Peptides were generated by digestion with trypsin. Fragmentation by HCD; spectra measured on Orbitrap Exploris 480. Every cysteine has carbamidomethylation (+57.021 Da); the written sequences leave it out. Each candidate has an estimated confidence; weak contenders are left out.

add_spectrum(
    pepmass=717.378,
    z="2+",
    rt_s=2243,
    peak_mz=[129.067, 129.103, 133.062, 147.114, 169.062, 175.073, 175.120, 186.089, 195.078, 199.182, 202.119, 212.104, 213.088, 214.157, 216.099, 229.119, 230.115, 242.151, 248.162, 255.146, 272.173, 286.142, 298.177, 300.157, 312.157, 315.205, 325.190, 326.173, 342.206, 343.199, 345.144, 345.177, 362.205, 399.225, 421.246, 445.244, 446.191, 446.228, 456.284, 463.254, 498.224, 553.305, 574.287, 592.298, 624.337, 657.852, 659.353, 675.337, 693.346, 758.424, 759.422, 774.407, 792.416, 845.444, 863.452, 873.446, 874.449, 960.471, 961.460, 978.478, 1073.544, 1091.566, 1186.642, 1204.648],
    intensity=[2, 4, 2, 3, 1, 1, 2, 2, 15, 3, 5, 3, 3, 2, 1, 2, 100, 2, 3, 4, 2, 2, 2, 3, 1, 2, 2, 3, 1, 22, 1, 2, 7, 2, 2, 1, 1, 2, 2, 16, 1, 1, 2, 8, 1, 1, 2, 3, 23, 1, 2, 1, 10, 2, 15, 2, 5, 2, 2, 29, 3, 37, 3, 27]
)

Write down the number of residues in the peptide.
Peptide length = 13 residues.

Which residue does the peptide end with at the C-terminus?
It is lysine (K).

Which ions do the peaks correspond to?
ion	m/z
y_1-H2O	129.103
y_1	147.114
a_2	202.119
b_2-H2O	212.104
b_2-NH3	213.088
int. QI-CO	214.157
int. TN	216.099
int. LD	229.119
b_2	230.115
int. QI	242.151
y_2	248.162
int. DAV	286.142
int. LDA	300.157
a_3	315.205
b_3-H2O	325.190
b_3-NH3	326.173
int. ILD	342.206
b_3	343.199
int. ETN	345.144
y_3-NH3	345.177
y_3	362.205
int. LDAV	399.225
y_4-H2O	445.244
int. TETN	446.191
y_4-NH3	446.228
b_4	456.284
y_4	463.254
b_5-H2O	553.305
y_5-H2O	574.287
y_5	592.298
b_6-H2O	624.337
y_12-H2O²⁺	657.852
y_6-H2O	675.337
y_6	693.346
y_7-H2O	774.407
y_7	792.416
y_8-H2O	845.444
y_8	863.452
y_9-H2O	960.471
y_9-NH3	961.460
y_9	978.478
y_10-H2O	1073.544
y_10	1091.566
y_11-H2O	1186.642
y_11	1204.648

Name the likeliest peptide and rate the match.
TQILDAVTETNTK (confidence 99%)